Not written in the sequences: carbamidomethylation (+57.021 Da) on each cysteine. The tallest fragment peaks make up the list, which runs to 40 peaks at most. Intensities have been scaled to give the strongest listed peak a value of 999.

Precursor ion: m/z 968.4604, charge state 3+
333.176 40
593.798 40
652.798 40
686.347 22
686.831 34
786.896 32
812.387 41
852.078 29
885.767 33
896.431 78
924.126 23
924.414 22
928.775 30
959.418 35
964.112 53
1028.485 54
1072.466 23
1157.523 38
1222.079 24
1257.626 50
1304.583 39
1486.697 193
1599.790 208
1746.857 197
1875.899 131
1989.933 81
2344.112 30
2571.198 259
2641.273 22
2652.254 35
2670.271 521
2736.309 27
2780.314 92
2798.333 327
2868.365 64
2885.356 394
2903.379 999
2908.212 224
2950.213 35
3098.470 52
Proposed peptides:
  YGVKPHDIFEANDLFENTNHTQVQS - 0.99
Calculated monoisotopic mass: 2902.3522 Da | Mass error: +2.5 ppm | Bond coverage: 12 of 24 | Protein: Calponin-1 (CNN1, P51911) | Location: 98-122 | Protein's organism: Homo sapiens | Residues whose order the peaks leave open: Y1-E10, T18-T21
Fragment annotation: [(333.176, "y3"), (1028.485, "y9"), (1157.523, "y10"), (1304.583, "y11"), (652.798, "y11++"), (593.798, "b10++"), (1257.626, "b11"), (686.347, "b12++"), (1486.697, "b13"), (1599.790, "b14"), (1746.857, "b15"), (1875.899, "b16"), (1989.933, "b17"), (1222.079, "b21++"), (2571.198, "b22"), (2670.271, "b23"), (2798.333, "b24"), (896.431, "y8-H2O"), (2652.254, "b23-H2O"), (2780.314, "b24-H2O"), (2903.379, "precursor")]

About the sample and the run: The sample is from Homo sapiens. Enzymatic digestion was performed using trypsin. Spectra were acquired on timsTOF Pro. The peak lists were processed by MaxQuant, which moves fragments of known charge to their 1+ m/z.